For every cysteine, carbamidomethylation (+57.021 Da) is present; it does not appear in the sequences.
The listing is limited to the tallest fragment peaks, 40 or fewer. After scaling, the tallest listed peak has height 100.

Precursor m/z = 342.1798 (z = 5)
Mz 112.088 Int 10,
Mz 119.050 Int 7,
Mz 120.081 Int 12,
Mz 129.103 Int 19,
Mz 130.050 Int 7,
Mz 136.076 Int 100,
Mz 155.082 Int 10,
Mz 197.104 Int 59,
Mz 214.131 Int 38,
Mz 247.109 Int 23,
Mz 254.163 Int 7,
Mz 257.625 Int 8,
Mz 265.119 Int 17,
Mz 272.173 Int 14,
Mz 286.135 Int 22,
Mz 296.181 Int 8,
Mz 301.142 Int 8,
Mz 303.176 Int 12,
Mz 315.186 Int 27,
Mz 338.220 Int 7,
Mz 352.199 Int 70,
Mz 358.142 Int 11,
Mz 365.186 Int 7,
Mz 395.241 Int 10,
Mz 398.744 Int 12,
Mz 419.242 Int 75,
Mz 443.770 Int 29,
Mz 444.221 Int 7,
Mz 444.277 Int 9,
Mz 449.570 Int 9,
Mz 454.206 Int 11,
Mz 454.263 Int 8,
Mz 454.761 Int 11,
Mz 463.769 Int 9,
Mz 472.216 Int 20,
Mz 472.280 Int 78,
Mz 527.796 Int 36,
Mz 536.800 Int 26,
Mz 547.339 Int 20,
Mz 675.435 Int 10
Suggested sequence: GREEYEGPNKKPRF (confident)
Elemental formula: C75H115N23O23
Share of listed intensity explained: 69%
Bond coverage: 9 of 13
Protein match: Splicing factor, proline- and glutamine-rich (SFPQ, P23246)
Residues: 694-707
Taxon: Homo sapiens
Measured neutral mass: 1705.863 Da
Peaks accounted for:
m/z 112.09: R-NH3 immonium
m/z 120.08: F immonium
m/z 136.08: Y immonium
m/z 155.08: internal GP
m/z 197.10: b2-NH3
m/z 214.13: b2
m/z 254.16: internal PR
m/z 296.18: y7 3+
m/z 315.19: y8 3+
m/z 338.22: y5 2+
m/z 395.24: y6 2+
m/z 419.24: y3
m/z 443.77: y7 2+
m/z 444.22: a4
m/z 454.21: b4-H2O
m/z 463.77: y8-NH3 2+
m/z 472.22: b4
m/z 472.28: y8 2+
m/z 527.80: y9-H2O 2+
m/z 536.80: y9 2+
m/z 547.34: y4
m/z 675.44: y5

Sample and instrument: The material is from Homo sapiens. Precursors were fragmented using HCD.